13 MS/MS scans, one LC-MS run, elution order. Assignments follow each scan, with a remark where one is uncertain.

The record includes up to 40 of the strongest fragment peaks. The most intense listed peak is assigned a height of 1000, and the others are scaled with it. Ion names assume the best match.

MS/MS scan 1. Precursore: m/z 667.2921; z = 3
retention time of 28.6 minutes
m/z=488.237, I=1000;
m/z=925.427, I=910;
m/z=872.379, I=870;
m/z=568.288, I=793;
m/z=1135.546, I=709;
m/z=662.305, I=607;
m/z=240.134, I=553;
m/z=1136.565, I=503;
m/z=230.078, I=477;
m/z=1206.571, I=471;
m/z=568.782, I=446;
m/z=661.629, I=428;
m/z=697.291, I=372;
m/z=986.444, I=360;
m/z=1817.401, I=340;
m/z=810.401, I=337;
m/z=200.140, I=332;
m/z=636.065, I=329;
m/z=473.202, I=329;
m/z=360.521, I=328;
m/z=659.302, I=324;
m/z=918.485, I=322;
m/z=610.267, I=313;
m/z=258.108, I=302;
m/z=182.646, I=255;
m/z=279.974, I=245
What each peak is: no ion series assigned
Leading candidate: not identified

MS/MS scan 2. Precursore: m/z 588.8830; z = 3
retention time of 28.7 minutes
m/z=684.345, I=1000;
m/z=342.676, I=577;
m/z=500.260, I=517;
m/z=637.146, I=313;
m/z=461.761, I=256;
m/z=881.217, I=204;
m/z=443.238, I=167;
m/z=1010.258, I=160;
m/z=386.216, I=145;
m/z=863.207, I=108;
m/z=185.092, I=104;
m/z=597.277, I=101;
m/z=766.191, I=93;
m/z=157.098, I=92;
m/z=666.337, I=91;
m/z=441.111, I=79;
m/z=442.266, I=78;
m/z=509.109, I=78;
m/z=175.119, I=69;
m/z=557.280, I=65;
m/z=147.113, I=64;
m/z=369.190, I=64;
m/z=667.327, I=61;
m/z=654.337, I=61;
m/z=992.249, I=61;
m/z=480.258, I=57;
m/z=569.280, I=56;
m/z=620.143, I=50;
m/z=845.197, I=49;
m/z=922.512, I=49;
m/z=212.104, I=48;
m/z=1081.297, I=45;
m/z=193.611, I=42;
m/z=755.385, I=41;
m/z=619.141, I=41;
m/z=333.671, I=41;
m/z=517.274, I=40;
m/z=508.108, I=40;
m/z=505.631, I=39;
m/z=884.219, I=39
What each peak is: no ion series assigned
Leading candidate: no peptide assigned

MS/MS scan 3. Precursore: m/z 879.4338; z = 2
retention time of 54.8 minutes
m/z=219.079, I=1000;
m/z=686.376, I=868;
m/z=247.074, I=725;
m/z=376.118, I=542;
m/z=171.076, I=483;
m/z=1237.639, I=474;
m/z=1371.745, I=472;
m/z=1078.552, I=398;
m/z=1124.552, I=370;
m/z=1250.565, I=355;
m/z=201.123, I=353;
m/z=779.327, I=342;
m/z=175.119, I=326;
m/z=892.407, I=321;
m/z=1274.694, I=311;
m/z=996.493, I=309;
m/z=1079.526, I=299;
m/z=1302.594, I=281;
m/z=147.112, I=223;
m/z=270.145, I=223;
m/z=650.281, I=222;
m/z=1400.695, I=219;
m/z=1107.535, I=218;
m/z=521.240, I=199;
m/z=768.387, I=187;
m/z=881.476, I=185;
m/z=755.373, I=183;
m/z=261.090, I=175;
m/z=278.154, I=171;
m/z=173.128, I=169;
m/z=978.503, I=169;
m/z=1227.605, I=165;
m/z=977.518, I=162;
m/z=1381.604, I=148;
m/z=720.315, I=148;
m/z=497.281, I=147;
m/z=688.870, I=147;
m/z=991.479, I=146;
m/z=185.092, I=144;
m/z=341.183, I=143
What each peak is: no ion series assigned
Leading candidate: no confident match
Several fragments fit a peptide of similar m/z: DMEMGNSVIEENEMK, 2+, precursor 878.37. Ions: y1+ 147.112, b2+ 247.074, y2+ 278.154, b3+ 376.118, y4+ 521.240, y5+ 650.281, y6+ 779.327, y7+ 892.407, y8+ 991.479

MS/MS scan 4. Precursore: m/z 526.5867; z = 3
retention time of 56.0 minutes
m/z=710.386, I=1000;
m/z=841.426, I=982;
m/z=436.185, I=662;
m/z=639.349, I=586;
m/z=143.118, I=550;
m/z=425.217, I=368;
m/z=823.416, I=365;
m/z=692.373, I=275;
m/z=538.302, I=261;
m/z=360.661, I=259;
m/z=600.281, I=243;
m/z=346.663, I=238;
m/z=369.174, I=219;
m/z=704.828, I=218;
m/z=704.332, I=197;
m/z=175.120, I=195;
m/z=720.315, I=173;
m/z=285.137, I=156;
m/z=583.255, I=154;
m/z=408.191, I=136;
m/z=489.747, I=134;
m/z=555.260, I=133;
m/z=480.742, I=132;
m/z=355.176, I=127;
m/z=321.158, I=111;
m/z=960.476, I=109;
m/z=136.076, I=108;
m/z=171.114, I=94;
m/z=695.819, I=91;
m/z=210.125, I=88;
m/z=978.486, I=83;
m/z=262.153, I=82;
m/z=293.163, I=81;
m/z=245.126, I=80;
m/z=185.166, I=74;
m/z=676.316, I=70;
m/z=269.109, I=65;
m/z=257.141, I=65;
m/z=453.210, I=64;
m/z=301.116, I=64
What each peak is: no ion series assigned
Leading candidate: unknown

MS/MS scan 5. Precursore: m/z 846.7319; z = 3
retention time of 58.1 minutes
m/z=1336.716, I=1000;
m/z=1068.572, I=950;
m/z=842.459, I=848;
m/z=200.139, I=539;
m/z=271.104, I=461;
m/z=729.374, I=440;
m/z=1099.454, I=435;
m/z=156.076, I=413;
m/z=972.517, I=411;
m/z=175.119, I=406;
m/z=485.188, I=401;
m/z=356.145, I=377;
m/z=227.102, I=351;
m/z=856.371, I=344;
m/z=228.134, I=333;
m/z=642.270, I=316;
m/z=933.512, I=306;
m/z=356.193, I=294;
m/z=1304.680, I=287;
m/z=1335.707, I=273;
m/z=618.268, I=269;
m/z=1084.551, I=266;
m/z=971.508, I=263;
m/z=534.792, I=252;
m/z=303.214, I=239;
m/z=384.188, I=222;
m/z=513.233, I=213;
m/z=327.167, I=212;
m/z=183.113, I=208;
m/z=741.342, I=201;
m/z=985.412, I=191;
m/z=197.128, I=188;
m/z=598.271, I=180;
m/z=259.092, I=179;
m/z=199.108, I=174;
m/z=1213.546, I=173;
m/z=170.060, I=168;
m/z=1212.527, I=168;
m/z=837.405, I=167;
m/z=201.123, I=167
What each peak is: no ion series assigned
Leading candidate: none found

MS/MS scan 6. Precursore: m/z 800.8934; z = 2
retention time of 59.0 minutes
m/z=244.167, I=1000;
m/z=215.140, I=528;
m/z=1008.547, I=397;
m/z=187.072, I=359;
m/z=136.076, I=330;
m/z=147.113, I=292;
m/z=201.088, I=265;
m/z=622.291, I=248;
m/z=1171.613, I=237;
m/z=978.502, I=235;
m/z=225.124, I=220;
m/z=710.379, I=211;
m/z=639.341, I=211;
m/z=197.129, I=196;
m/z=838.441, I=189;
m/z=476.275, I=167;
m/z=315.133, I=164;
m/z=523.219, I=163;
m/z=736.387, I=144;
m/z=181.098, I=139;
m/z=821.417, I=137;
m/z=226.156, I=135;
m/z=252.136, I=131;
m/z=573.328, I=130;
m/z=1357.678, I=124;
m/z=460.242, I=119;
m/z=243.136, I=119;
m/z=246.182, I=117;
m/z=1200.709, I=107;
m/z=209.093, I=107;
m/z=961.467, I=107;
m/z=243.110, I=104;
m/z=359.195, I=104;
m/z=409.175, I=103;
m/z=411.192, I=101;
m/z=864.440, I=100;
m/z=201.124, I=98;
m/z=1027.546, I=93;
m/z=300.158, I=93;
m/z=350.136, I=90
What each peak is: no ion series assigned
Leading candidate: unidentified

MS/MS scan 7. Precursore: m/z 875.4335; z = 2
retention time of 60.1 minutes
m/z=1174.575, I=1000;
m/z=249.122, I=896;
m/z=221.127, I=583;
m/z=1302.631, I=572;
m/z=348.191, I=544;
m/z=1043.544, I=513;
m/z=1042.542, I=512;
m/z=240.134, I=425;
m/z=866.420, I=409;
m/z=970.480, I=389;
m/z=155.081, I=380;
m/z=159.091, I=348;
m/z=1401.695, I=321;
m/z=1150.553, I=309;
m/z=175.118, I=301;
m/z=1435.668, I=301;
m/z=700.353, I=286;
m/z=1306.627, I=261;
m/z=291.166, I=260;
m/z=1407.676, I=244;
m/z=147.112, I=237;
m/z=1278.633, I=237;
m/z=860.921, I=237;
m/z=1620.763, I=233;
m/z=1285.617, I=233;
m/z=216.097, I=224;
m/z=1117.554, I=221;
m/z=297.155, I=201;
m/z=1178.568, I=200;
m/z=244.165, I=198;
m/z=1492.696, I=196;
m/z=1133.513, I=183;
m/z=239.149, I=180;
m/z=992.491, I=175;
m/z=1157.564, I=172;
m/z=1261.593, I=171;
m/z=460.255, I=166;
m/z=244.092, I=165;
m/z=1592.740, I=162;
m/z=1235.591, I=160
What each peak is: no ion series assigned
Leading candidate: no reliable match

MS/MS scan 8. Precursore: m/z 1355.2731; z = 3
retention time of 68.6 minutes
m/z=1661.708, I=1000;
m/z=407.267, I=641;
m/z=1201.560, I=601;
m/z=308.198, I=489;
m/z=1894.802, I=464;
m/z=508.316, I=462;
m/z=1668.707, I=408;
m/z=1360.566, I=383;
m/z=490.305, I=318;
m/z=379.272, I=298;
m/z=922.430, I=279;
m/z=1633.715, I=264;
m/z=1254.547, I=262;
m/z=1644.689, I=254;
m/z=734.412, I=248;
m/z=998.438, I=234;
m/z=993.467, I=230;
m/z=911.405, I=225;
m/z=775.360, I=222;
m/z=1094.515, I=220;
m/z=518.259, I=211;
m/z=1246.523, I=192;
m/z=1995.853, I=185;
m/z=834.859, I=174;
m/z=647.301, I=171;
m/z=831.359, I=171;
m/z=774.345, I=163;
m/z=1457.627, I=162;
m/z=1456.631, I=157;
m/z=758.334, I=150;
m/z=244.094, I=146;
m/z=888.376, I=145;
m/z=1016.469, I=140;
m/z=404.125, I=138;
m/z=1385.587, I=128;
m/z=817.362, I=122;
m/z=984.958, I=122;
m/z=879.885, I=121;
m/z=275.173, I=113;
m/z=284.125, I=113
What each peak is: no ion series assigned
Leading candidate: not identified

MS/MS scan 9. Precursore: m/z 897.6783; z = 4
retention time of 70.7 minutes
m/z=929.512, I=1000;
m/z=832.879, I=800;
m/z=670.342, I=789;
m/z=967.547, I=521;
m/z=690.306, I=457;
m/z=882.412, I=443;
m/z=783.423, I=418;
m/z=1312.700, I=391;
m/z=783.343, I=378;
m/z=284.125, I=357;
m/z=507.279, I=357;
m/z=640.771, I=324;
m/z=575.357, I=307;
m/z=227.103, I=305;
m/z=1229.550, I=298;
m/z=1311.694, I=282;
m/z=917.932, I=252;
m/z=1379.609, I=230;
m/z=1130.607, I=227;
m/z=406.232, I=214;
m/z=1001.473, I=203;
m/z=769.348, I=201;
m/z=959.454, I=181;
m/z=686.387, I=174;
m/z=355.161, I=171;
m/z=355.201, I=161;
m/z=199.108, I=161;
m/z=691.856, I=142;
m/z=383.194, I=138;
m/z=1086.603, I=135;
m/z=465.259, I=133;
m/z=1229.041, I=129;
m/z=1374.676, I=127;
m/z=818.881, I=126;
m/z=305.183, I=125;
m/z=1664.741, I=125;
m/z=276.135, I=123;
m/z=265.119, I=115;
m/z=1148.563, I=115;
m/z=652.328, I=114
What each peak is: no ion series assigned
Leading candidate: unidentified

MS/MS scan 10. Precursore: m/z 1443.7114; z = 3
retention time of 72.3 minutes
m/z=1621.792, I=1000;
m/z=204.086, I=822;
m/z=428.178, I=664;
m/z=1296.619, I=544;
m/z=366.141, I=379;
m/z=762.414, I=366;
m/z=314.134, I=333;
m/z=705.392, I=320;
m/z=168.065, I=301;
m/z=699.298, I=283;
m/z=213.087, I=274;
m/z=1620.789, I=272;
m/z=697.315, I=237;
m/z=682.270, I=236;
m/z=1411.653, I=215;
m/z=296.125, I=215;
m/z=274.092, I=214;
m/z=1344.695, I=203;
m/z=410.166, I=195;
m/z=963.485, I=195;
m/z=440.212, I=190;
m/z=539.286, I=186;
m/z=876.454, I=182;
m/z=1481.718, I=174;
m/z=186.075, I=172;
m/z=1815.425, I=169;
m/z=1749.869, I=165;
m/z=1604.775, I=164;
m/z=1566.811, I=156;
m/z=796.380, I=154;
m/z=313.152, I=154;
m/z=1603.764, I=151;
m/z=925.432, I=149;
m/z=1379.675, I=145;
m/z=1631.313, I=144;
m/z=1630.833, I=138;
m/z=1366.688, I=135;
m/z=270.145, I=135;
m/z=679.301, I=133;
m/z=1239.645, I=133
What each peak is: no ion series assigned
Leading candidate: not identified

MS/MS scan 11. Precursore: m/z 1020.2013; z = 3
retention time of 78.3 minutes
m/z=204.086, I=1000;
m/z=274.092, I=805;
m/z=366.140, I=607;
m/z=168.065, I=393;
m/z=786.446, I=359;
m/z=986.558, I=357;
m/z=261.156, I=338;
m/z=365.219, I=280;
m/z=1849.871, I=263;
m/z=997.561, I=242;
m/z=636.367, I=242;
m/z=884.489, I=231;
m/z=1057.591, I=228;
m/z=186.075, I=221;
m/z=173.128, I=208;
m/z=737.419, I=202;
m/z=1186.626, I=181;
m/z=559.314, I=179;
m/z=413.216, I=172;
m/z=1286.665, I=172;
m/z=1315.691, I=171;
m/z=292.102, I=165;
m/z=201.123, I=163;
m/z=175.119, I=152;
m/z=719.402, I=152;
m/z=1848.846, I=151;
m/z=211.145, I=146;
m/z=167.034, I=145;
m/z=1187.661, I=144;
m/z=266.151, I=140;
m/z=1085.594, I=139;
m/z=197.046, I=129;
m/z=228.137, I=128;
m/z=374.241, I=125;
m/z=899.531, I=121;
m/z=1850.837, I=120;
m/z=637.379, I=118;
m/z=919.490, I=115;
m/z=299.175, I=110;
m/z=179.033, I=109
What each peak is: no ion series assigned
Leading candidate: none found
Several fragments fit a peptide of similar m/z: TVPPAVTGITFLSGGQSEEEASINLNAINK, 3+, precursor 1019.87. Ions: b2+ 201.123, y2+ 261.156, y3+ 374.241, y7+ 786.446, y8+ 899.531, y9+ 986.558, y12+ 1315.691

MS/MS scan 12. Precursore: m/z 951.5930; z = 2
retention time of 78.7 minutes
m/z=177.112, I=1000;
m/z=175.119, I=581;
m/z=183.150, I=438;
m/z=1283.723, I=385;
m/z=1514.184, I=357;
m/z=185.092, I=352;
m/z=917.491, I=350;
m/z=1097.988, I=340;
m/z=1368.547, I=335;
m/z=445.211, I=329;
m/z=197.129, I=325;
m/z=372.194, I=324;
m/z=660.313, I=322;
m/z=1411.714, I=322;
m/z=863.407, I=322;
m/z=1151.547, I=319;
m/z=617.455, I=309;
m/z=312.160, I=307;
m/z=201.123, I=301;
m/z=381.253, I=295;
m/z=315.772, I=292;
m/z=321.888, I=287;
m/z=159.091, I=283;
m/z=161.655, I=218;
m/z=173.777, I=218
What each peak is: no ion series assigned
Leading candidate: unknown

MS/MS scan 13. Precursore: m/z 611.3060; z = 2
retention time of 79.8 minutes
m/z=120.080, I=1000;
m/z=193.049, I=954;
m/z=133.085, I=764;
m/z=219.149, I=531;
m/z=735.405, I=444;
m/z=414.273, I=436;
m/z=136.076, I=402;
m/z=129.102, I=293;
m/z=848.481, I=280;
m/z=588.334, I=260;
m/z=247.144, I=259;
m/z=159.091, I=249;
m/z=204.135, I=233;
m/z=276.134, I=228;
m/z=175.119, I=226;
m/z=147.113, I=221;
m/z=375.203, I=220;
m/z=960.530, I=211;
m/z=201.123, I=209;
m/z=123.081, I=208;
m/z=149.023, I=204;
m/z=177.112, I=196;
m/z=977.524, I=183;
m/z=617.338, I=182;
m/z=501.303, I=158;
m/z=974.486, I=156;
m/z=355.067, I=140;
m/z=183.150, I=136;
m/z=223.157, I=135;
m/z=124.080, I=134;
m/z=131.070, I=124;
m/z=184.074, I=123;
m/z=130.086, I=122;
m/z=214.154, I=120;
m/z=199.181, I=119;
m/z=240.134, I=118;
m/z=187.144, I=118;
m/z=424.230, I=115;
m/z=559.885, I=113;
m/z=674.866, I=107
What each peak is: no ion series assigned
Leading candidate: no reliable match

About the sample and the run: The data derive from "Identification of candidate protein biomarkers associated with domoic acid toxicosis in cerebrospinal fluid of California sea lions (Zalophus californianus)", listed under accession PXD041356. Sample origin: Zalophus californianus. Conditions of this sample: material: cerebrospinal fluid; setting: stranded animals in rehabilitation, collected post-mortem. The protease here was trypsin. Run on Orbitrap Fusion Lumos.